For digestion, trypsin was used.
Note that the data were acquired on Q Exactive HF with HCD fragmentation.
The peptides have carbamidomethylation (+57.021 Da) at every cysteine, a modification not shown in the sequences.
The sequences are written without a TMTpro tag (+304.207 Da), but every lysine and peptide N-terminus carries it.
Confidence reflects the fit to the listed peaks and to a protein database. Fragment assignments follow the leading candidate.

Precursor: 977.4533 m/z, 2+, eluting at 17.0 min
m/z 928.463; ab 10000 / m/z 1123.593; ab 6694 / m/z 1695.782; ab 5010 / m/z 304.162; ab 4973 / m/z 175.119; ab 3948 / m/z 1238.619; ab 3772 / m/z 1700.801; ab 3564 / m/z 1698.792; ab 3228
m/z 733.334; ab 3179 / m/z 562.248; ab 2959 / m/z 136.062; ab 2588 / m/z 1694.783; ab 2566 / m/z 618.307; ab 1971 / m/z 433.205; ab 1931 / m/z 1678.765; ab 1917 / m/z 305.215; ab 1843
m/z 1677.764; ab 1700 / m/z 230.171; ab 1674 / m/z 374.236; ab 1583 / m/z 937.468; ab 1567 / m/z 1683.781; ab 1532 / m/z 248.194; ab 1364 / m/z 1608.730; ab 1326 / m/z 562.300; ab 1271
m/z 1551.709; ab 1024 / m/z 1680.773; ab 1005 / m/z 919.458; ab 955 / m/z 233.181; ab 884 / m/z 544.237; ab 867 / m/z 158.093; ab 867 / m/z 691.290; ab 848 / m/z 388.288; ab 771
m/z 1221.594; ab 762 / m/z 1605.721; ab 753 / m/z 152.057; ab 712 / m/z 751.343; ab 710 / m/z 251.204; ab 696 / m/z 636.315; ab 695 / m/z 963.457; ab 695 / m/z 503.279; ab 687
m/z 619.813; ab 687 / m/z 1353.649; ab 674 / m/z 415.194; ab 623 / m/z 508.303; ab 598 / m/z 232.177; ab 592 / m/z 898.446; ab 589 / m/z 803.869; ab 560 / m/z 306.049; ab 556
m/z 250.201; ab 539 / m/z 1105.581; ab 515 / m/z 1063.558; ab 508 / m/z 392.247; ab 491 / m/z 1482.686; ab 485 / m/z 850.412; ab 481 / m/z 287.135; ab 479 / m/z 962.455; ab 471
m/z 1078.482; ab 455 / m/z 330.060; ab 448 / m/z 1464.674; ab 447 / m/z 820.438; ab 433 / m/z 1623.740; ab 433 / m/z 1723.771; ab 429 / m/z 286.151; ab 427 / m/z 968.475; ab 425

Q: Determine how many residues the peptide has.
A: Length: 10 residues.

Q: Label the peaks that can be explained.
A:
  175.119 y1 +R
  304.162 y2 +E
  433.205 y3 +E
  562.248 y4 +E
  691.290 y5 +E
  1123.593 y6 +K
  562.300 y6²⁺
  1238.619 y7 +D
  619.813 y7²⁺
  1353.649 y8 +D
  1482.686 y9 +E
  158.093 y1-NH3
  286.151 y2-H2O
  287.135 y2-NH3
  415.194 y3-H2O
  544.237 y4-H2O
  1105.581 y6-H2O
  1221.594 y7-NH3
  1464.674 y9-H2O
  503.279 b2-H3PO4
  618.307 b3-H3PO4
  733.334 b4-H3PO4
  928.463 parent-H3PO4²⁺
  820.438 KEEE internal
  305.215 intact tag

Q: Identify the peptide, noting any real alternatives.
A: S[Phospho]EDDKEEEER 0.99

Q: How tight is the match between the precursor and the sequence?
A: Against the calculated m/z of 977.4503, the error is +3.0 ppm.

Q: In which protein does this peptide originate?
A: Cell division cycle and apoptosis regulator protein 1 (Ccar1, Q8CH18), residues 694 to 703.

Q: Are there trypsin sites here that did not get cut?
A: n = 1; after K5.

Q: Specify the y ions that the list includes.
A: y1, y2, y3, y4, y5, y6, y7, y8 and y9.